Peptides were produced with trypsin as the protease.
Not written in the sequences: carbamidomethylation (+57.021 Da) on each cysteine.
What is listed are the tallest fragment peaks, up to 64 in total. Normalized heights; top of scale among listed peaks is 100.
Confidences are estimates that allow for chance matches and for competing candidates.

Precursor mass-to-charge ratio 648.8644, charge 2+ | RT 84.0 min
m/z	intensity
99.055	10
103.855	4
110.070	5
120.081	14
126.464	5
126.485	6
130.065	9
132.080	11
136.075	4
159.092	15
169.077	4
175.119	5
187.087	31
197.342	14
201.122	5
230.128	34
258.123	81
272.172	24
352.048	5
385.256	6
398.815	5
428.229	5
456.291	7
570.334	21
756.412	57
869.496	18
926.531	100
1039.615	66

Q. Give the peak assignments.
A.
926.531  y8
258.123  b2
1039.615  y9
756.412  y6
230.128  a2
272.172  y2
570.334  y5
869.496  y7
159.092  immonium W
456.291  y4
385.256  y3
428.229  b4
175.119  y1

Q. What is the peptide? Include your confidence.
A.
- AWLGLWNALPR	99%

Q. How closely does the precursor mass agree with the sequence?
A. The calculated m/z equals 648.8642; accordingly, the error equals +0.3 ppm.

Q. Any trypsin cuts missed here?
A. Missed sites: 0.

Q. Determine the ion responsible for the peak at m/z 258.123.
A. Ion b2 is the peak at m/z 258.123: the first 2 residues (AW), charge 1+.